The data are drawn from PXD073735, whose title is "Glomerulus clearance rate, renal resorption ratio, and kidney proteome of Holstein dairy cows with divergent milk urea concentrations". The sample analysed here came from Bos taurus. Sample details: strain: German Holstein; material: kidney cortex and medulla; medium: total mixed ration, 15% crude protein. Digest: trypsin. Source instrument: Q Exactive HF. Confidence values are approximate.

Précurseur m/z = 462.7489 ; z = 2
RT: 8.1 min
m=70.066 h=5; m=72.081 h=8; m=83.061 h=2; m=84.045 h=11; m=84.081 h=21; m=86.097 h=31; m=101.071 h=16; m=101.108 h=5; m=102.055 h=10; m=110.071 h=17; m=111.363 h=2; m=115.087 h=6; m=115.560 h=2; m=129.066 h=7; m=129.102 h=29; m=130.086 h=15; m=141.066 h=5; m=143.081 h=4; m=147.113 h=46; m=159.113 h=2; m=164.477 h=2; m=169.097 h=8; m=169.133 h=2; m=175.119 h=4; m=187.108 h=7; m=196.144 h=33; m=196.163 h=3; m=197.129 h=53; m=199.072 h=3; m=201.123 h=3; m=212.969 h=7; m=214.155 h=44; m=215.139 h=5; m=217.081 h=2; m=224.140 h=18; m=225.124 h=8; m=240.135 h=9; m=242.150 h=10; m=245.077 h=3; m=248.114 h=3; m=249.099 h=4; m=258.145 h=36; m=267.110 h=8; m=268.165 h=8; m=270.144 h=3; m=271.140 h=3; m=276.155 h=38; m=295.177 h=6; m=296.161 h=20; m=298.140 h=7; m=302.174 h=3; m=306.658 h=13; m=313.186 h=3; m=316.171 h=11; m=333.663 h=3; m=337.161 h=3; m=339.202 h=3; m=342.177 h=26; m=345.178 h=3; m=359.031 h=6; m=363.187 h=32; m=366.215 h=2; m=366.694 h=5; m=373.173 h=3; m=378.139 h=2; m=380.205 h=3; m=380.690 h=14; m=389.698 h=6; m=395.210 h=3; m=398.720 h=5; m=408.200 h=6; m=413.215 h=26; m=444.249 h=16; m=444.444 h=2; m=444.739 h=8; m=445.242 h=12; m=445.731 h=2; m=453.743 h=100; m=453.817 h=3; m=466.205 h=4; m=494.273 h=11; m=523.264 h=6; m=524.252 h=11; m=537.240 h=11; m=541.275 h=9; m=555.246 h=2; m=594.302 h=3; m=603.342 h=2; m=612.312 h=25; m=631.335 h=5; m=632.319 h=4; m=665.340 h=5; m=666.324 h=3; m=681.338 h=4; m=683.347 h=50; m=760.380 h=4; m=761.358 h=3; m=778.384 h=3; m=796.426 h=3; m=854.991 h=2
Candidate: QLAAQHEK
Est. probability: 99%
Chemical formula: C39H65N13O13
From protein: Electron transfer flavoprotein-ubiquinone oxidoreductase, mitochondrial (ETFDH, Q2KIG0)
Location: 89-96
Protein's organism: Bos taurus
Observed mass: 923.483 Da
Order not shown by the fragments: none
Marked peaks:
| m/z | ion |
|---|---|
| 147.113 | y1 |
| 276.155 | y2 |
| 413.215 | y3 |
| 541.275 | y4 |
| 271.140 | y4(2+) |
| 612.312 | y5 |
| 306.658 | y5(2+) |
| 683.347 | y6 |
| 342.177 | y6(2+) |
| 796.426 | y7 |
| 398.720 | y7(2+) |
| 242.150 | b2 |
| 313.186 | b3 |
| 778.384 | b7 |
| 389.698 | b7(2+) |
| 129.102 | y1-H2O |
| 130.086 | y1-NH3 |
| 258.145 | y2-H2O |
| 523.264 | y4-H2O |
| 524.252 | y4-NH3 |
| 594.302 | y5-H2O |
| 665.340 | y6-H2O |
| 666.324 | y6-NH3 |
| 333.663 | y6-NH3(2+) |
| 224.140 | b2-H2O |
| 225.124 | b2-NH3 |
| 295.177 | b3-H2O |
| 296.161 | b3-NH3 |
| 366.215 | b4-H2O |
| 494.273 | b5-H2O |
| 631.335 | b6-H2O |
| 632.319 | b6-NH3 |
| 316.171 | b6-H2O(2+) |
| 760.380 | b7-H2O |
| 761.358 | b7-NH3 |
| 380.690 | b7-H2O(2+) |
| 101.071 | a1 |
| 214.155 | a2 |
| 453.743 | p-H2O(2+) |
| 115.087 | internal-AA-CO |
| 143.081 | internal-AA |
| 249.099 | internal-HE-H2O |
| 267.110 | internal-HE |
| 337.161 | internal-AQH |
| 408.200 | internal-AAQH |
| 466.205 | internal-AQHE |
| 84.045 | immonium E-H2O |
| 84.081 | immonium K-NH3 |
| 86.097 | immonium L/I |
| 101.108 | immonium K |
| 102.055 | immonium E |
| 110.071 | immonium H |